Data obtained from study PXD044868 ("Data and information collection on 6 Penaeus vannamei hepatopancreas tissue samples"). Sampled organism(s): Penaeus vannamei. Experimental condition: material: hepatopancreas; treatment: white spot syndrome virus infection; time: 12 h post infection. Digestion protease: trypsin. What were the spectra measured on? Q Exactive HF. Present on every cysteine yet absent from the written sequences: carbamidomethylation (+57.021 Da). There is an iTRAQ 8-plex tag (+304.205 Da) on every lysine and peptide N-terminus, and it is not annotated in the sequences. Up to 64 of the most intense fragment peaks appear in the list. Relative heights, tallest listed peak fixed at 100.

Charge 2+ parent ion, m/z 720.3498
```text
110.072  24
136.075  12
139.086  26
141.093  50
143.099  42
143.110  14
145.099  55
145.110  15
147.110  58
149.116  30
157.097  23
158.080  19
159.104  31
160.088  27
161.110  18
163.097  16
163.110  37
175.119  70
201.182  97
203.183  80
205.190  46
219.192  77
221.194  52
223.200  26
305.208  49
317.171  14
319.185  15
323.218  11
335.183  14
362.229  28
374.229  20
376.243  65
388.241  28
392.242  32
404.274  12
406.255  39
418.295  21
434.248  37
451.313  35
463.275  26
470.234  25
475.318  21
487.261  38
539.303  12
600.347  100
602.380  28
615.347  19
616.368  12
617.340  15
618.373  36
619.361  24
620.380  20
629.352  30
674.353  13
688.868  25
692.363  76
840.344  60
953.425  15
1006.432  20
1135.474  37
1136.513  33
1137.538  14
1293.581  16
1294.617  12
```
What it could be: {"ECMDIPSQR": 0.98}
PTMs: only the fixed ones
Precursor mass error: -0.1 ppm
Share of listed intensity explained: 22%
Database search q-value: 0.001
Protein's organism: Penaeus vannamei
Neutral mass: 1438.685 Da
Residues the ladder does not order: C2-D4, P6-S7
Annotated peaks:
```text
110.072  24 (?)
136.075  12 (?)
139.086  26 (?)
141.093  50 (?)
143.099  42 (?)
143.110  14 (?)
145.099  55 (?)
145.110  15 (?)
147.110  58 (?)
149.116  30 (?)
157.097  23 (?)
158.080  19 (?)
159.104  31 (?)
160.088  27 (?)
161.110  18 (?)
163.097  16 (?)
163.110  37 (?)
175.119  70 (y1)
201.182  97 (?)
203.183  80 (?)
205.190  46 (?)
219.192  77 (?)
221.194  52 (?)
223.200  26 (?)
305.208  49 (whole tag)
317.171  14 (?)
319.185  15 (?)
323.218  11 (?)
335.183  14 (?)
362.229  28 (?)
374.229  20 (?)
376.243  65 (?)
388.241  28 (?)
392.242  32 (?)
404.274  12 (?)
406.255  39 (a1)
418.295  21 (?)
434.248  37 (b1)
451.313  35 (?)
463.275  26 (?)
470.234  25 (y4-NH3)
475.318  21 (?)
487.261  38 (y4)
539.303  12 (?)
600.347  100 (y5)
602.380  28 (?)
615.347  19 (?)
616.368  12 (?)
617.340  15 (?)
618.373  36 (?)
619.361  24 (?)
620.380  20 (?)
629.352  30 (?)
674.353  13 (?)
688.868  25 (?)
692.363  76 (?)
840.344  60 (b4)
953.425  15 (b5)
1006.432  20 (y8)
1135.474  37 (?)
1136.513  33 (?)
1137.538  14 (b7)
1293.581  16 (?)
1294.617  12 (?)
```